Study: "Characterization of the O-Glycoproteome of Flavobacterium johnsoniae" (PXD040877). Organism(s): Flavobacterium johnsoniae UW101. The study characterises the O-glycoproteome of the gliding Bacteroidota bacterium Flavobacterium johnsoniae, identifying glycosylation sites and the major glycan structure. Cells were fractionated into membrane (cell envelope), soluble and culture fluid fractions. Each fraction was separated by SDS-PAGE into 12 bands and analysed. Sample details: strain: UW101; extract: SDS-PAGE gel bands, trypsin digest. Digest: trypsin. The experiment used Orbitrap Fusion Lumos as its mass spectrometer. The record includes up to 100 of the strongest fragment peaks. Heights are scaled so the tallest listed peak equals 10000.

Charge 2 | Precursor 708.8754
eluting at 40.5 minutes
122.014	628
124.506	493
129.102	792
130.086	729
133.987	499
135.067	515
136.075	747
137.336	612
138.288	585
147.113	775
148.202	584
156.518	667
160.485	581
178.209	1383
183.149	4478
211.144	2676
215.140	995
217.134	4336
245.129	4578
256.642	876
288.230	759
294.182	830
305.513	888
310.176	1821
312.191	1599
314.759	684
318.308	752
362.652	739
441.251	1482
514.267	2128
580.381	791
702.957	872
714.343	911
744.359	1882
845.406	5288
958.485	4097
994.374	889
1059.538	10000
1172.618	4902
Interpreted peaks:
ion	m/z
y1-H2O+	129.102
y1-NH3+	130.086
imm(Y)	136.075
y1+	147.113
internal-PI-CO	183.149
internal-PI	211.144
internal-IT	215.140
a2+	217.134
b2+	245.129
internal-PIT-H2O	294.182
y2+	310.176
internal-PIT	312.191
b4-H2O+	441.251
y4+	514.267
y6+	744.359
y7+	845.406
y8+	958.485
y9+	1059.538
y10+	1172.618
Possible identities:
#1 FPITLTTEGFYK: high
Modified residues: none
Formula: C69H101N13O19
Monoisotopic mass: 1415.7337 Da
Mass error: +1.8 ppm
Matched intensity: 79%
Backbone bonds with an ion: 8 of 11
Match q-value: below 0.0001